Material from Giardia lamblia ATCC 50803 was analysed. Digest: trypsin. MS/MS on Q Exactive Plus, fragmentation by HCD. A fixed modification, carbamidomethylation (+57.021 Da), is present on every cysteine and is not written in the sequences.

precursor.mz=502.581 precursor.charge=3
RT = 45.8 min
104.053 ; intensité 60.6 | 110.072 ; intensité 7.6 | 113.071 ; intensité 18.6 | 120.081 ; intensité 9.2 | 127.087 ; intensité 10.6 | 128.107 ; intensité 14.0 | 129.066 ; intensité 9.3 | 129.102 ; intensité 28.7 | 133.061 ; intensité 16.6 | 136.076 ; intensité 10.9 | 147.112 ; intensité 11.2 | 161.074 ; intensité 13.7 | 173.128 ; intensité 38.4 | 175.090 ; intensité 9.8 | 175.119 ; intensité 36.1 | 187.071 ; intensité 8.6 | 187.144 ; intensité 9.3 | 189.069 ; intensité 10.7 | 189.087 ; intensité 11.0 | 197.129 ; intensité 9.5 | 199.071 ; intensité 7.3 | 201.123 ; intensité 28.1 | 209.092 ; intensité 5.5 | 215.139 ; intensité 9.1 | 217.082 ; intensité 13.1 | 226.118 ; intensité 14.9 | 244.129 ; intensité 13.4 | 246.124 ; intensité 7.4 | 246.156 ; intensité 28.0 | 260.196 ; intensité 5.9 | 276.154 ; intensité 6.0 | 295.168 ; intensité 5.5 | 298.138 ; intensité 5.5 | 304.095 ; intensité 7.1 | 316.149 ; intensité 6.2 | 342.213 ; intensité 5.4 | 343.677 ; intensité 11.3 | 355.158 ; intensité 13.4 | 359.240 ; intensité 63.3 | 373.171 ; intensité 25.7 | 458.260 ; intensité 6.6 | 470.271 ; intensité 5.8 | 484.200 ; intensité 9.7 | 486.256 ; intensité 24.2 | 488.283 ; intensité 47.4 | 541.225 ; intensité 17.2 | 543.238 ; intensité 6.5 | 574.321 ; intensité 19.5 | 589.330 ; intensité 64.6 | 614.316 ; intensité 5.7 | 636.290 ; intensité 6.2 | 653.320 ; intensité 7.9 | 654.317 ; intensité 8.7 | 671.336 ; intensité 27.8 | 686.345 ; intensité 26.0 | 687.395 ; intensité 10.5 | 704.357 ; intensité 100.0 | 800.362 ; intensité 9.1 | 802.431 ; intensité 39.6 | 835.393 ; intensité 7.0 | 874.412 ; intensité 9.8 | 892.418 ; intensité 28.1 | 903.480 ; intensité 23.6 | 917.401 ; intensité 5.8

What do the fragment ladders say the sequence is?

The 3+ precursor at m/z 502.581 corresponds to a neutral mass of 1504.721 Da.

With water plus a proton (19.018) as the starting point, the y ladder from the C-terminus reads:
y1 175.119: +156.101 = R
y2 246.156: +71.037 = A
y3 359.240: +113.084 = L/I
y4 488.283: +129.043 = E
y5 589.330: +101.047 = T
y6 704.357: +115.027 = D
y7 835.393: +131.036 = M
y8 892.418: +57.025 = G
Spacing between the final y ion and MH+: 613.31 = an open gap

b series, reading in from the N-terminus, initial value a proton (1.007):
b2 244.129: +243.122 = possibly D + K, or R + S (order not shown)
b3 373.171: +129.042 = E
b4 486.256: +113.085 = L/I
b5 614.316: +128.060 = Q
b6 671.336: +57.020 = G
b8 917.401: +246.065 = possibly D + M (order not shown)

The steps fix [243.122]ELQGMDTELAR, where a mass stands for residues that they leave open. I and L are not distinguished.

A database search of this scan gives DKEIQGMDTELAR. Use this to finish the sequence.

DK weighs 243.122, for the gap of 243.122.
Whole peptide: calculated 1504.719 Da, measured 1504.721.

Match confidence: 0.99
Peak labels:
104.053	Imm-M
161.074	internal GM-28
175.119	y1
189.069	internal GM
189.087	internal DT-28
199.071	internal DT-18
217.082	internal DT
226.118	b2-18
244.129	b2
246.156	y2
295.168	y5(2+)
304.095	internal GMD
342.213	y3-17
343.677	y6-18(2+)
355.158	b3-18
359.240	y3
373.171	b3
458.260	a4
470.271	y4-18
486.256	b4
488.283	y4
589.330	y5
614.316	b5
653.320	b6-18
671.336	b6
686.345	y6-18
704.357	y6
835.393	y7
874.412	y8-18
892.418	y8
917.401	b8
Likely interfering peptide: VTDIANELK, 2+, precursor 501.78. Ions: y1 147.112, b2 201.123, y2 260.196, b3 316.149, y5 574.321, y7 802.431, y8 903.480